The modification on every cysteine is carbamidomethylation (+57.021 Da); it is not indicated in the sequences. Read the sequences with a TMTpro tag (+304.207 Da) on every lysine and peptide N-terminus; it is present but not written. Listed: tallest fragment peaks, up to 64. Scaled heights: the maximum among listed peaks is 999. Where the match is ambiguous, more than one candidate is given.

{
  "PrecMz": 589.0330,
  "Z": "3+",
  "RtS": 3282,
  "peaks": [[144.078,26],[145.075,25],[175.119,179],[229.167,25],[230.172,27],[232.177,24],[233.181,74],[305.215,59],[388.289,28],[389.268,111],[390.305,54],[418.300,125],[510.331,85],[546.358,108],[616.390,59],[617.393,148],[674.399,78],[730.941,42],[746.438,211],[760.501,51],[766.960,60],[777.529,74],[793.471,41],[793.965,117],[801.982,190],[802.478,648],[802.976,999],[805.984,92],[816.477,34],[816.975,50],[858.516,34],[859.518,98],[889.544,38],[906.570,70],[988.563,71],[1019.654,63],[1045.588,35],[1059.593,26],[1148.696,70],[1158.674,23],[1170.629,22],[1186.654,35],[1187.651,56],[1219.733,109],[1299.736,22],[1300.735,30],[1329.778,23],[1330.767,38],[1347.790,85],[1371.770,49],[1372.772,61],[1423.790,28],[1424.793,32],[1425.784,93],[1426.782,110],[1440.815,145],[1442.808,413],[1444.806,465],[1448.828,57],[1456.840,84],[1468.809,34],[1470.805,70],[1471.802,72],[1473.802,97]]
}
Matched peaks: y1 (175.12); y5 (906.57); y6 (1019.65); y6 2+ (510.33); y7 (1148.70); y8 (1219.73); y9 (1347.79); y9 2+ (674.40); b1 (418.30); b2 (546.36); b3 (617.39); b4 (746.44); b5 (859.52); y5-NH3 (889.54); y9-H2O (1329.78); y9-NH3 (1330.77); a1 (390.31); tag ion (305.22)
Candidates, best first: {"IQAELKELGR": "45%", "IQALEEKLGR": "15%", "IQALEKELGR": "10%"}

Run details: Material from Homo sapiens was analysed. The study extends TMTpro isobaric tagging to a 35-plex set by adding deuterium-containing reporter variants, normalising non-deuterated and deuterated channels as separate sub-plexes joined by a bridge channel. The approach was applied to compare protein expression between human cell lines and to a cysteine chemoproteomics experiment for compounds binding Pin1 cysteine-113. Sample details: material: cells. Proteins were cut into peptides with trypsin. The experiment used HCD for fragmentation.